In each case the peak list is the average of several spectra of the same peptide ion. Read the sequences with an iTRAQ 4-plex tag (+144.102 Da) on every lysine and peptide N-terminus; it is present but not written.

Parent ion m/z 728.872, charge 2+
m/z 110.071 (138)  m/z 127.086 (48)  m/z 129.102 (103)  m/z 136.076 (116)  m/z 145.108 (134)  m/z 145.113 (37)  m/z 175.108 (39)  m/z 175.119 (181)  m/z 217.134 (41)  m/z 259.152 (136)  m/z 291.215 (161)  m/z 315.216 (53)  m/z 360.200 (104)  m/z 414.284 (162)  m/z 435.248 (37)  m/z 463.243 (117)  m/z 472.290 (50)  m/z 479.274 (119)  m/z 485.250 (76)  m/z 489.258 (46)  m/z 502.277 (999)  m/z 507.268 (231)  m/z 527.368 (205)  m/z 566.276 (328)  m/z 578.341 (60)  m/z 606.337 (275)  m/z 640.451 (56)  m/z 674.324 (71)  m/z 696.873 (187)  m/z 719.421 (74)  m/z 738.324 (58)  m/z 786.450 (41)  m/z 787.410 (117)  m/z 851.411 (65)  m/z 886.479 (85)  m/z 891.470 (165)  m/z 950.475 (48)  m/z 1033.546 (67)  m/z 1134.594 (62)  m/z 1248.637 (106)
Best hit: NTFVLGDPFM(ox)R
Est. probability: 0.99
Alternatives: none found
Intensity explained: 69%; Order not fixed by the main ion series: G6-D7, P8-M10
Peak assignments: 502.277 -> y(4)-64 | 566.276 -> y(4) | 606.337 -> b(4) | 507.268 -> b(3) | 696.873 -> p-64^2 | 175.119 -> y(1) | 891.470 -> b(7) | 259.152 -> b(1) | 145.108 -> whole tag | 479.274 -> a(3) | 787.410 -> y(7)-64 | 360.200 -> b(2) | 886.479 -> y(8)-64 | 719.421 -> b(5) | 674.324 -> y(6)-64 | 1033.546 -> y(9)-64 | 851.411 -> y(7) | 1134.594 -> y(10)-64 | 578.341 -> a(4) | 738.324 -> y(6) | 950.475 -> y(8) | 489.258 -> b(3)-18

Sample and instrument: Sample: Plasmodium falciparum. Acquired with HCD fragmentation.